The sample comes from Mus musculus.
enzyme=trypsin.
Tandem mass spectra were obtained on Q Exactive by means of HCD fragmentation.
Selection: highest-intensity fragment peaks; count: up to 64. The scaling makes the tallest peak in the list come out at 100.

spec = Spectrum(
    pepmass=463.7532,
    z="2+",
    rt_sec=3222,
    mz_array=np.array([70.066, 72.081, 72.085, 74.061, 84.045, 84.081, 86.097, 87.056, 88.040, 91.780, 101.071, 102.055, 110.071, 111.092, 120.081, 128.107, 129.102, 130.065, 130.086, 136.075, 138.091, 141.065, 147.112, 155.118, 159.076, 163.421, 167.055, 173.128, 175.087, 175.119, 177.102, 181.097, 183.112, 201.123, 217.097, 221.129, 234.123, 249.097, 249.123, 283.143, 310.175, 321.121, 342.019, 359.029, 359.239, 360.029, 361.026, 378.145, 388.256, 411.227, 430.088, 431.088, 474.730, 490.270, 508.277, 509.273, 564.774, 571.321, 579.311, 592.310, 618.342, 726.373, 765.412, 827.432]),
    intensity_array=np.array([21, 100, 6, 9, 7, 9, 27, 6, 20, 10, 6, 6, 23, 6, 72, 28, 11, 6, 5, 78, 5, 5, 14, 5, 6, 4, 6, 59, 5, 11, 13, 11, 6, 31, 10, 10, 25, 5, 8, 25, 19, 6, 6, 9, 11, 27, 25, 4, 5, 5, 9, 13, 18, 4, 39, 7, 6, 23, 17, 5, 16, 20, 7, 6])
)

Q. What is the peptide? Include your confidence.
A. VTFAPTYK, probability 99%

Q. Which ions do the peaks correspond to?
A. immonium V at 72.08 | immonium Y at 136.08 | immonium F at 120.08 | a2 at 173.13 | y4 at 508.28 | b2 at 201.12 | immonium P at 70.07 | y6 at 726.37 | y2 at 310.18 | y5 at 579.31 | y1 at 147.11 | y1-18 at 129.10 | TF-28 internal at 221.13 | immonium K-17 at 84.08 | immonium T at 74.06 | TF internal at 249.12 | y7 at 827.43 | b2-18 at 183.11 | y1-17 at 130.09 | y3 at 411.23 | y4-18 at 490.27

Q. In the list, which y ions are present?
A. y1, y2, y3, y4, y5, y6 and y7.

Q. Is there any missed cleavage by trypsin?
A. None present.